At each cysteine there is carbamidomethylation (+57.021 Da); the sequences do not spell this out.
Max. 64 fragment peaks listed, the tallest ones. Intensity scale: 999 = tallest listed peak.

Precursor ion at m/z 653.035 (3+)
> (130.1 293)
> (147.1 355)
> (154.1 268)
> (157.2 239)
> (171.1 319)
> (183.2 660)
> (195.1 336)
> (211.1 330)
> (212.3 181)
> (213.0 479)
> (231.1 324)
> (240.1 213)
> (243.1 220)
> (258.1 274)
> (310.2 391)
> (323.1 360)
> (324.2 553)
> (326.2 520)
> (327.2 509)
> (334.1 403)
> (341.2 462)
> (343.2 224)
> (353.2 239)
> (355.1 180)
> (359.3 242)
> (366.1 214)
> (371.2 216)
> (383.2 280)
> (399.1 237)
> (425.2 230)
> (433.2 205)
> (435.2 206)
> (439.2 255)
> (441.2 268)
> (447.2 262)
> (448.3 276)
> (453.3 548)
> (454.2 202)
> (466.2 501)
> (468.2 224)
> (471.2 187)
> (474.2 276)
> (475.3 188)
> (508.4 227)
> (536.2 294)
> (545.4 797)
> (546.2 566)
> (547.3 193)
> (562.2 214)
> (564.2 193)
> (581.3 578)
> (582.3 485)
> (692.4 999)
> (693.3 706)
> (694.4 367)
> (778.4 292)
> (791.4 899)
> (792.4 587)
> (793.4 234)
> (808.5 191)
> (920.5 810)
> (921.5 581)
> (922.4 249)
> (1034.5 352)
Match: ETIPIIEQLEVFADLVK
Match probability: 0.99
Mods: none; Explained intensity: 39%; Backbone bonds with an ion: 10 of 16; Taxon: Trichodesmium erythraeum
Peak assignments:
> (130.1 293) [n/a]
> (147.1 355) [y1]
> (154.1 268) [n/a]
> (157.2 239) [n/a]
> (171.1 319) [n/a]
> (183.2 660) [n/a]
> (195.1 336) [n/a]
> (211.1 330) [n/a]
> (212.3 181) [n/a]
> (213.0 479) [b2-18]
> (231.1 324) [b2]
> (240.1 213) [n/a]
> (243.1 220) [n/a]
> (258.1 274) [n/a]
> (310.2 391) [n/a]
> (323.1 360) [n/a]
> (324.2 553) [n/a]
> (326.2 520) [b3-18]
> (327.2 509) [n/a]
> (334.1 403) [n/a]
> (341.2 462) [y3-18]
> (343.2 224) [n/a]
> (353.2 239) [n/a]
> (355.1 180) [n/a]
> (359.3 242) [y3]
> (366.1 214) [n/a]
> (371.2 216) [n/a]
> (383.2 280) [n/a]
> (399.1 237) [n/a]
> (425.2 230) [n/a]
> (433.2 205) [n/a]
> (435.2 206) [n/a]
> (439.2 255) [n/a]
> (441.2 268) [b4]
> (447.2 262) [n/a]
> (448.3 276) [n/a]
> (453.3 548) [n/a]
> (454.2 202) [n/a]
> (466.2 501) [n/a]
> (468.2 224) [n/a]
> (471.2 187) [n/a]
> (474.2 276) [y4]
> (475.3 188) [n/a]
> (508.4 227) [y9-18^2+]
> (536.2 294) [b5-18]
> (545.4 797) [y5]
> (546.2 566) [n/a]
> (547.3 193) [n/a]
> (562.2 214) [n/a]
> (564.2 193) [n/a]
> (581.3 578) [y10^2+]
> (582.3 485) [n/a]
> (692.4 999) [y6]
> (693.3 706) [n/a]
> (694.4 367) [n/a]
> (778.4 292) [b7-18]
> (791.4 899) [y7]
> (792.4 587) [y7 isotope]
> (793.4 234) [n/a]
> (808.5 191) [n/a]
> (920.5 810) [y8]
> (921.5 581) [y8 isotope]
> (922.4 249) [n/a]
> (1034.5 352) [n/a]

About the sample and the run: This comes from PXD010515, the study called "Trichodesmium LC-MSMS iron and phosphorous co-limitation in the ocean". This sample is of Trichodesmium erythraeum IMS101 origin. Conditions of this sample: strain: IMS101. The sample was digested using trypsin. Source instrument: Orbitrap Fusion. Fragments were measured at unit resolution, so match them within 0.5 m/z.